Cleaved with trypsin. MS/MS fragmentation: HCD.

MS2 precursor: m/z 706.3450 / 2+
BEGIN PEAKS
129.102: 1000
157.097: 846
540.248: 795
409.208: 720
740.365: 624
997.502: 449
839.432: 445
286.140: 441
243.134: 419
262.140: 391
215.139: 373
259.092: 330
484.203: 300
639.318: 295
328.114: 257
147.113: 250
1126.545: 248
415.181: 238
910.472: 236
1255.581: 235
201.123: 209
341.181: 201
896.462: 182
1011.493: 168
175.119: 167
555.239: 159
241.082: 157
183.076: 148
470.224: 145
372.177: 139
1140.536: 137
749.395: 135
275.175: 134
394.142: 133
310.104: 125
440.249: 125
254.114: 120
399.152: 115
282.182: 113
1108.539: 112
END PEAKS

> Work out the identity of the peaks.
- y1 +K, 147.113
- y2 +D, 262.140
- y3 +F, 409.208
- y4 +M, 540.248
- y5 +V, 639.318
- y6 +T, 740.365
- y7 +V, 839.432
- y8 +A, 910.472
- y9 +S, 997.502
- y10 +E, 1126.545
- y11 +E, 1255.581
- b1 +[Carbamyl]-L, 157.097
- b2 +E, 286.140
- b3 +E, 415.181
- y10-H2O, 1108.539
- b4-H2O, 484.203
- b5-H2O, 555.239
- a1, 129.102
- internal VT, 201.123
- internal EE-H2O, 241.082
- internal EE, 259.092
- internal MFD, 394.142

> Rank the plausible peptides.
[Carbamyl]-LEESAVTVMFDK, secure

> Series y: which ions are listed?
y1, y2, y3, y4, y5, y6, y7, y8, y9, y10 and y11.